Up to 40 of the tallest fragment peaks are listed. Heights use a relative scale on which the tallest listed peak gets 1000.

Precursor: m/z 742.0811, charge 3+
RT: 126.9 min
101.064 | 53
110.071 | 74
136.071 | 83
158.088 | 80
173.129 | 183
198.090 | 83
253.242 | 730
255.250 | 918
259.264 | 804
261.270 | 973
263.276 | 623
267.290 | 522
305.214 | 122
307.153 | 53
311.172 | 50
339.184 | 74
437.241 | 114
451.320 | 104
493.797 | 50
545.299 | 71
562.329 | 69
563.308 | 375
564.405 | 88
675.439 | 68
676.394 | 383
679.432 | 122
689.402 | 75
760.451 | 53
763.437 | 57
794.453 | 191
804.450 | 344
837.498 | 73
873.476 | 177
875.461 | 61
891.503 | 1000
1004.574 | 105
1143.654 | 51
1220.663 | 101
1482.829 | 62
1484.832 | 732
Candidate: (tmtpro)-NGSIQSISEIPDDLK(tmtpro)
Confidence in the match: firm
Modifications: a TMTpro tag on the N-terminus and a TMTpro tag on K15
Precursor error: -1.3 ppm
Cleavages seen: 10 of 14
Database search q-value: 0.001
Measured neutral mass: 2223.221 Da
Order not shown by the fragments: N1-S3, S8-E9, I10-P11
Matched peaks:
- 451.32: y1
- 564.41: y2
- 679.43: y3
- 794.45: y4
- 563.31: b3
- 676.39: b4
- 804.45: b5
- 891.50: b6
- 1004.57: b7
- 1220.66: b9
- 493.80: y6-H2O 2+
- 545.30: b3-H2O
- 873.48: b6-H2O
- 305.21: whole tag

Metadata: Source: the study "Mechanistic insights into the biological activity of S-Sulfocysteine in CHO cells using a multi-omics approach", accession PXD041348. Organism: Cricetulus griseus. Conditions of this sample: run type: fraction series; strain: CHO-K1 GS; material: cells; extract: tryptic peptides, high pH reversed-phase fraction; fraction: fraction 2. The proteins had been digested by trypsin. The spectra were recorded on timsTOF Pro.